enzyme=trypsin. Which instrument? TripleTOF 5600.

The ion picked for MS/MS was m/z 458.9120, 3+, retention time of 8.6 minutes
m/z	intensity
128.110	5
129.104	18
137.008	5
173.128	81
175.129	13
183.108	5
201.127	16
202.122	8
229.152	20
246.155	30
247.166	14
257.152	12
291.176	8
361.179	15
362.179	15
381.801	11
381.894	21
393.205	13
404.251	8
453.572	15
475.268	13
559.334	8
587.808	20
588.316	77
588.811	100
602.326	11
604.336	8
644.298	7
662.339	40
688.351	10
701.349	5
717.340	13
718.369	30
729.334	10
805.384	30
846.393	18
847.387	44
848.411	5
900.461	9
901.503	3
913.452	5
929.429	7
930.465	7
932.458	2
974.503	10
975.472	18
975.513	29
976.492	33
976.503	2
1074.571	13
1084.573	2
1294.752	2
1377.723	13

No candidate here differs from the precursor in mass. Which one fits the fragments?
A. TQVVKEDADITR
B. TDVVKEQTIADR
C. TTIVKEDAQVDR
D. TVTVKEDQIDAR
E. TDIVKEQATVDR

The answer is TVTVKEDQIDAR, option D.

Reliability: secure
Peaks accounted for: 173.128 (a2), 201.127 (b2), 246.155 (y2), 361.179 (y3), 587.808 (y10(2+)), 602.326 (y5), 717.340 (y6), 846.393 (y7), 974.503 (y8)